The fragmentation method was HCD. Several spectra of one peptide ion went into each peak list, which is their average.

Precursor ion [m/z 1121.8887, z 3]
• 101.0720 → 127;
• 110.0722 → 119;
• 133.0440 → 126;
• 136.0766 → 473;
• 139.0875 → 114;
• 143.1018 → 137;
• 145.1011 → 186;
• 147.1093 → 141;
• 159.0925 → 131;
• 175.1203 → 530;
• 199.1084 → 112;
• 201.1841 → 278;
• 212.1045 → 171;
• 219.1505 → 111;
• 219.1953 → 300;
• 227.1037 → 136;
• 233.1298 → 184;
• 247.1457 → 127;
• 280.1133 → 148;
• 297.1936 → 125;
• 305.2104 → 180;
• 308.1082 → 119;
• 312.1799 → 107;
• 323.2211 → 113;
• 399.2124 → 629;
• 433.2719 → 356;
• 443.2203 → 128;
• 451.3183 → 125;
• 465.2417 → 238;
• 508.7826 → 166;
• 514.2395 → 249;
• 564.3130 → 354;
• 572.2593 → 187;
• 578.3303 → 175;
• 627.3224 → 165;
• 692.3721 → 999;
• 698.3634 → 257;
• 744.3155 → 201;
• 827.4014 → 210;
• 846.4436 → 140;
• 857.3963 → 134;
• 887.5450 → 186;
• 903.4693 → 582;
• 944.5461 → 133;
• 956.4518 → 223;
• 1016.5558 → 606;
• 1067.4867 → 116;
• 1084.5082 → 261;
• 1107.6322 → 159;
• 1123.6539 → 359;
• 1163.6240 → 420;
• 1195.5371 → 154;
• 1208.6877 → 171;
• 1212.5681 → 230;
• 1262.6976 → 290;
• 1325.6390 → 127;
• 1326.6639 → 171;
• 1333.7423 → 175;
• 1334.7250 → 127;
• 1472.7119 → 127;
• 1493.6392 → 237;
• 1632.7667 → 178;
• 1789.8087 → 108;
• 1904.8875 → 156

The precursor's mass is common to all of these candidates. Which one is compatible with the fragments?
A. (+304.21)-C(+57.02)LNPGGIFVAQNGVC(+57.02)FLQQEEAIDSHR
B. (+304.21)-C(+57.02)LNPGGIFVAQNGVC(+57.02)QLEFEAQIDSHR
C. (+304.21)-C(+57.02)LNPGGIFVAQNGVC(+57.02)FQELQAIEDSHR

The answer is A.

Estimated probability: 99%
Explained peaks:
b3: 692.3721
y3: 399.2124
b7: 1016.5558
b6: 903.4693
y1: 175.1203
b8: 1163.6240
b9: 1262.6976
y9: 1084.5082
y6: 698.3634
y4: 514.2395
b1: 465.2417
y10: 1212.5681
y8: 956.4518
y7: 827.4014
intact tag: 305.2104
y13: 1632.7667
b2: 578.3303
b10: 1333.7423
y11 iso1: 1326.6639
int NP: 212.1045
y5: 627.3224
y10-17: 1195.5371
int C(+57.02)F-28: 280.1133
b5: 846.4436
y14-18(2+): 857.3963
int EEAI: 443.2203
b10 iso1: 1334.7250
imm. Q: 101.0720
y12: 1472.7119
int FV: 247.1457
y11: 1325.6390
imm. C(cam): 133.0440
imm. H: 110.0722
int C(+57.02)F: 308.1082
y9-17: 1067.4867
int FV-28: 219.1505
y2: 312.1799